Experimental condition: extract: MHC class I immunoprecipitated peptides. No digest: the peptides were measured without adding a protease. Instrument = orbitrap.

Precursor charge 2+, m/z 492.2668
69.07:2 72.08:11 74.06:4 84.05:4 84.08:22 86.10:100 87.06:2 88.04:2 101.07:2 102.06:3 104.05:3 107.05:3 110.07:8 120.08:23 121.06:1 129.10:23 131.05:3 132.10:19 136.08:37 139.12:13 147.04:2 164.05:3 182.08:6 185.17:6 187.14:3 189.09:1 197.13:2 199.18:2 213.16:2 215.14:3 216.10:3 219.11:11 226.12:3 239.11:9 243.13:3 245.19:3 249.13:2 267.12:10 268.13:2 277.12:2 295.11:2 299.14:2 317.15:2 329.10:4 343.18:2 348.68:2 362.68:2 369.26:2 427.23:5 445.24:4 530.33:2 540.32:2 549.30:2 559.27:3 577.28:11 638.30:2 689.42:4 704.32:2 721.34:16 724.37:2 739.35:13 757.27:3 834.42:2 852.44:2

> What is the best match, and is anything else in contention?
YMKSQTIL
Probability correct: 90%
Next best: nothing close

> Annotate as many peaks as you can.
74.06 -> imm. T | 84.05 -> imm. Q-NH3 | 84.08 -> imm. K-NH3 | 86.10 -> imm. L/I | 101.07 -> imm. Q | 104.05 -> imm. M | 132.10 -> y1 | 136.08 -> imm. Y | 187.14 -> int(TI-CO) | 197.13 -> int(TI-H2O) | 215.14 -> int(TI) | 216.10 -> int(SQ) | 245.19 -> y2 | 267.12 -> a2 | 295.11 -> b2 | 299.14 -> int(SQT-H2O) | 317.15 -> int(SQT) | 445.24 -> int(KSQT) | 638.30 -> b5 | 689.42 -> y6 | 721.34 -> b6-H2O | 739.35 -> b6 | 834.42 -> b7-H2O | 852.44 -> b7

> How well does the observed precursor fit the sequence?
With a calculated m/z of 492.2652, the error comes to +3.3 ppm.

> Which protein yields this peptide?
Histone acetyltransferase KAT7 (KAT7, O95251), residues 374 to 381.

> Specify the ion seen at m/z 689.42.
Peak at m/z 689.42, assigned y6: the last 6 residues (KSQTIL), charge 1+.

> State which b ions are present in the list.
b2, b5, b6 and b7.